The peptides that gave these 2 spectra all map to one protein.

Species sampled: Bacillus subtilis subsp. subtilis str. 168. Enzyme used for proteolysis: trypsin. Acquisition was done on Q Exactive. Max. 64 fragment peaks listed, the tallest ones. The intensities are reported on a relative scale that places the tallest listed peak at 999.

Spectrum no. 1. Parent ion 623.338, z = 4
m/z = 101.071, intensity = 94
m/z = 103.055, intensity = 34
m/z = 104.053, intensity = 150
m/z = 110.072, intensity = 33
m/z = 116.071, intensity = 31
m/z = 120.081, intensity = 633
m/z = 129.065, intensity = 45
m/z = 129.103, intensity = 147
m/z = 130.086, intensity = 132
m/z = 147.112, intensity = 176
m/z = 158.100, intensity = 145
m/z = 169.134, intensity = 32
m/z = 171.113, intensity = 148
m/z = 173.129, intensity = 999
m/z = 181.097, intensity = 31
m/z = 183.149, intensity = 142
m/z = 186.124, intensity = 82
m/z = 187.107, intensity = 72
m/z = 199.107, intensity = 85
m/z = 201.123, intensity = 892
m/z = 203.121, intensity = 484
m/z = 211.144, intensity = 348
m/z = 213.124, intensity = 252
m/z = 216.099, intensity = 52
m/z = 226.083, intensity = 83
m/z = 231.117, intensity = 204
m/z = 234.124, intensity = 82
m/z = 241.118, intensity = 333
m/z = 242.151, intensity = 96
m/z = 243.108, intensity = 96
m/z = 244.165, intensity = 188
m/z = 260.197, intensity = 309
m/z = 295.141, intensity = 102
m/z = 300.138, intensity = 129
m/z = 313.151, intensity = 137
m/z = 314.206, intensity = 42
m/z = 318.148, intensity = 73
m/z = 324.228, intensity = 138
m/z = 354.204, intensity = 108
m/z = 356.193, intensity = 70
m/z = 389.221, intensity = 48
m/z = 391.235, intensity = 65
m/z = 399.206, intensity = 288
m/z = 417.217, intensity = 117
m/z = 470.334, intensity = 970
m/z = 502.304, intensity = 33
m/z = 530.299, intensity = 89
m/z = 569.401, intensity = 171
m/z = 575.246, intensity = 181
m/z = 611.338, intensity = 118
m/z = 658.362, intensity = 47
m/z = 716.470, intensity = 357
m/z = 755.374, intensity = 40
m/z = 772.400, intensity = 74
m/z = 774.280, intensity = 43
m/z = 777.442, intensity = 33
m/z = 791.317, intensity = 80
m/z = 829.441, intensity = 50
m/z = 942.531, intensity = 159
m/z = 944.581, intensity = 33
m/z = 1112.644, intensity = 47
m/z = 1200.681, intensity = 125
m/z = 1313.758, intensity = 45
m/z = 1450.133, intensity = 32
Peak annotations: y_4 (470.334), imm(F) (120.081), a_2 (203.121), y_6 (716.470), int. PI (211.144), y_2 (260.197), b_4-H2O (399.206), b_2 (231.117), int. PTNFD (575.246), y_1 (147.112), y_5 (569.401), imm(M) (104.053), int. PT-CO (171.113), y_1-H2O (129.103), int. PI-CO (183.149), int. PII (324.228), int. PTN (313.151), y_1-NH3 (130.086), b_3-H2O (300.138), b_4 (417.217), int. PTN-H2O (295.141), int. IQ (242.151), int. QN (243.108), imm(Q) (101.071), b_5 (530.299), int. PT (199.107), b_7 (772.400), b_3 (318.148), int. VS (187.107), int. IQN (356.193), int. TN (216.099), a_4 (389.221), b_6 (658.362), b_7-NH3 (755.374), a_5 (502.304), y_8 (944.581), int. PT-H2O (181.097)
Putative IDs: {"MVSVIQNVPTNFDTDLFVPIIK": 0.99}

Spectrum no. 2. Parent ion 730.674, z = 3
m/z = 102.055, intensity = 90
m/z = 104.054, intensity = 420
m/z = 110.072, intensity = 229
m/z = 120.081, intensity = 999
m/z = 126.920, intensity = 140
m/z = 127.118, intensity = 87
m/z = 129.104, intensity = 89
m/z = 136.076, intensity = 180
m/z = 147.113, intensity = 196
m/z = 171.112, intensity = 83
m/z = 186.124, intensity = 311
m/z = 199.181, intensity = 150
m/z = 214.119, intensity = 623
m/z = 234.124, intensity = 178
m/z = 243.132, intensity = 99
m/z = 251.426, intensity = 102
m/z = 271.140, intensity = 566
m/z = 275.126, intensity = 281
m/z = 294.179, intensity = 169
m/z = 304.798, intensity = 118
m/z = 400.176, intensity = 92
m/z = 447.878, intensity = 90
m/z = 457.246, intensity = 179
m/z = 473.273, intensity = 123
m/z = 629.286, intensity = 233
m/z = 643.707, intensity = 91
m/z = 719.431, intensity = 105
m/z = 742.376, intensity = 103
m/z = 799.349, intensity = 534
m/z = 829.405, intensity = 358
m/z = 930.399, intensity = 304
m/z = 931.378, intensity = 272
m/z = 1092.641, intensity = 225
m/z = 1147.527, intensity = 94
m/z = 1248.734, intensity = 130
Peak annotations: imm(F) (120.081), b_6 (799.349), imm(M) (104.054), y_7 (829.405), b_7 (930.399), b_2 (275.126), y_5 (629.286), imm(H) (110.072), y_1 (147.113), imm(Y) (136.076), y_3 (457.246), y_2 (294.179), y_6 (742.376), y_10 (1147.527), b_6²⁺ (400.176), imm(E) (102.055), int. LG (171.112)
Putative IDs: {"HHTFFEMLGNFSIGDYFK": 0.99}

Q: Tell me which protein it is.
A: Alanine--tRNA ligase (alaS, O34526).

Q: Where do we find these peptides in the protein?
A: HHTFFEMLGNFSIGDYFK (84-101), MVSVIQNVPTNFDTDLFVPIIK (234-255).

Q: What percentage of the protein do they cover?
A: The sequence coverage is 40 of 878 residues, equal to 5%.